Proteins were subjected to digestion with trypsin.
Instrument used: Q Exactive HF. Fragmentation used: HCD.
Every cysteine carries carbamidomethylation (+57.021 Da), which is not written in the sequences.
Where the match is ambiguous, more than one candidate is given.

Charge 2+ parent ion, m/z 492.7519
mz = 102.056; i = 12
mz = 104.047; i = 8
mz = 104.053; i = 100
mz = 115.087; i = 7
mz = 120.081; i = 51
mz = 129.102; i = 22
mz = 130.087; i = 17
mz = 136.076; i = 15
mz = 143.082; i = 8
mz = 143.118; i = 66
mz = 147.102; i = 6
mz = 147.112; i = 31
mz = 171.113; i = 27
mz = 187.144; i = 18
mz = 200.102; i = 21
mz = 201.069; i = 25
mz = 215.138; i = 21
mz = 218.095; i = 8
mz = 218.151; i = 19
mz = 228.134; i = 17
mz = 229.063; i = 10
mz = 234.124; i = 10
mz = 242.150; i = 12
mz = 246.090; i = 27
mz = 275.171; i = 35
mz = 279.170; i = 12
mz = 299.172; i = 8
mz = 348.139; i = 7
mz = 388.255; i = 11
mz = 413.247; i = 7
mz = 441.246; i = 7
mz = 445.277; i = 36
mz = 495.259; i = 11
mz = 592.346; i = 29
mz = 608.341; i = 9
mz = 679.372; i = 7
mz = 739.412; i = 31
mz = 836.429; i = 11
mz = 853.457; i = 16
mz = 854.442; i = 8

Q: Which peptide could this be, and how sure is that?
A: MNFFGIGAK 99%

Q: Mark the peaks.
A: 147.11: y1, 218.15: y2, 275.17: y3, 388.26: y4, 445.28: y5, 592.35: y6, 739.41: y7, 853.46: y8, 246.09: b2, 129.10: y1-H2O, 130.09: y1-NH3, 836.43: y8-NH3, 229.06: b2-NH3, 218.10: a2, 143.12: internal GI-CO, 171.11: internal GI, 228.13: internal GIG, 242.15: internal IGA, 299.17: internal GIGA, 104.05: immonium M, 120.08: immonium F

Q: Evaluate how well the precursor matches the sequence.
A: The theoretical m/z is 492.7522, which gives an error of -0.6 ppm.

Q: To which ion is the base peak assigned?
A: The annotation at m/z 104.053 is immonium M, which stands for the immonium ion of methionine.

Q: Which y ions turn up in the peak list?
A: y1, y2, y3, y4, y5, y6, y7 and y8.

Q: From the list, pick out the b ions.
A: b2.